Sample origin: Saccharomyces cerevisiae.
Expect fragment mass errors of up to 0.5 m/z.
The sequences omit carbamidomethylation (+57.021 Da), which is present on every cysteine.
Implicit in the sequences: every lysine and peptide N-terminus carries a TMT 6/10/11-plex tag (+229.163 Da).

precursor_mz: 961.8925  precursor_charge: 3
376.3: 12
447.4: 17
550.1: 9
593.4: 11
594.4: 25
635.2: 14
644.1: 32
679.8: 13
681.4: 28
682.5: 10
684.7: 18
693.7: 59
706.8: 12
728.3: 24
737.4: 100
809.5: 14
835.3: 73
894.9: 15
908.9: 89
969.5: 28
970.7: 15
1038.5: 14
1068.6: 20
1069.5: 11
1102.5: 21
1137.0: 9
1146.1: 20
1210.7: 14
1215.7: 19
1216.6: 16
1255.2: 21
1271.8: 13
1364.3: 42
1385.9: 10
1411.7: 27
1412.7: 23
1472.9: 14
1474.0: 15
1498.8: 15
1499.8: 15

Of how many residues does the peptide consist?
The peptide has 20 residues.

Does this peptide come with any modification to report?
Negative.

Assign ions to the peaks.
y1 +K at 376.3; y2 +A at 447.4; y3 +F at 594.4; y4 +S at 681.4; y5 +Q at 809.5; y6 +C at 969.5; y7 +V at 1068.6; y8 +F at 1215.7; y10 +PV at 1411.7; y10(2+) at 706.8; y11 +S at 1498.8; b6(2+) at 550.1; b7(2+) +S at 593.4; b8(2+) +T at 644.1; b9 +V at 1385.9; b9(2+) at 693.7; b10 +S at 1472.9; b10(2+) at 737.4; b12(2+) +PV at 835.3; b13(2+) +F at 908.9; b15(2+) +VC at 1038.5; b16(2+) +Q at 1102.5; b17(2+) +S at 1146.1; b19(2+) +FA at 1255.2; b18-NH3(2+) or b18-H2O(2+) at 1210.7; y4 isotope at 682.5; y6 isotope at 970.7; y7 isotope at 1069.5; y8 isotope at 1216.6; y10 isotope at 1412.7; b10 isotope at 1474.0; y11 isotope at 1499.8

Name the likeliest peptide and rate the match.
LGVEKLSTVSPVFVCQSFAK - high, 99%

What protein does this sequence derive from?
Aspartate aminotransferase, cytoplasmic (AAT2, P23542), residues 236 to 255.

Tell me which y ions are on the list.
y1, y2, y3, y4, y5, y6, y7, y8, y10 and y11.